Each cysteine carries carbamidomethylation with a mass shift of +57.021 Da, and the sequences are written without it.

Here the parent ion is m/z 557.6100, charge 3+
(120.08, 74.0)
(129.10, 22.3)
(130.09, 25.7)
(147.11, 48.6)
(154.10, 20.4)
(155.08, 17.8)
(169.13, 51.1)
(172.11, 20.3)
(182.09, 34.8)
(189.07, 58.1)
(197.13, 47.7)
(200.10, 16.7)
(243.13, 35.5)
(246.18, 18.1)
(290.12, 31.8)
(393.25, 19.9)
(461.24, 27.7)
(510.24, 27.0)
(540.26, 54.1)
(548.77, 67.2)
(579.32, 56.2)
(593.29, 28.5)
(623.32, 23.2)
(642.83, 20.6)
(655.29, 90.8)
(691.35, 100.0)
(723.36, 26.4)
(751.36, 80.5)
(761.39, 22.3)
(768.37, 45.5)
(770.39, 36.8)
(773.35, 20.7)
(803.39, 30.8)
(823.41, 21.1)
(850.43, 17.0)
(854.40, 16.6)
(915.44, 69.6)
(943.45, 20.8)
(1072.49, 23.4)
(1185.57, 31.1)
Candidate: MGTPVLEAVGDGEFVK + a sodium ion in place of a proton (+21.982 Da) (site open) (90%)
Protein: Phosphoenolpyruvate carboxykinase, cytosolic [GTP] (PCK1, P35558)
Position in protein: 176-191
Precursor neutral mass: 1669.808 Da
Assignments:
(120.08, 74.0) <F immonium>
(129.10, 22.3) <y1-H2O+>
(130.09, 25.7) <y1-NH3+>
(147.11, 48.6) <y1+>
(154.10, 20.4) <unknown>
(155.08, 17.8) <unknown>
(169.13, 51.1) <unknown>
(172.11, 20.3) <unknown>
(182.09, 34.8) <unknown>
(189.07, 58.1) <b2+>
(197.13, 47.7) <y3++>
(200.10, 16.7) <unknown>
(243.13, 35.5) <unknown>
(246.18, 18.1) <y2+>
(290.12, 31.8) <b3+>
(393.25, 19.9) <y3+>
(461.24, 27.7) <y9++>
(510.24, 27.0) <unknown>
(540.26, 54.1) <unknown>
(548.77, 67.2) <unknown>
(579.32, 56.2) <y5+>
(593.29, 28.5) <y11++>
(623.32, 23.2) <unknown>
(642.83, 20.6) <y12++>
(655.29, 90.8) <unknown>
(691.35, 100.0) <y13++>
(723.36, 26.4) <unknown>
(751.36, 80.5) <y7+>
(761.39, 22.3) <y15-H2O++>
(768.37, 45.5) <unknown>
(770.39, 36.8) <y15++>
(773.35, 20.7) <unknown>
(803.39, 30.8) <unknown>
(823.41, 21.1) <unknown>
(850.43, 17.0) <y8+>
(854.40, 16.6) <unknown>
(915.44, 69.6) <unknown>
(943.45, 20.8) <unknown>
(1072.49, 23.4) <y10+>
(1185.57, 31.1) <y11+>

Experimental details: Species sampled: Homo sapiens. The digestion used trypsin. MS instrument: Q Exactive | fragmentation: HCD.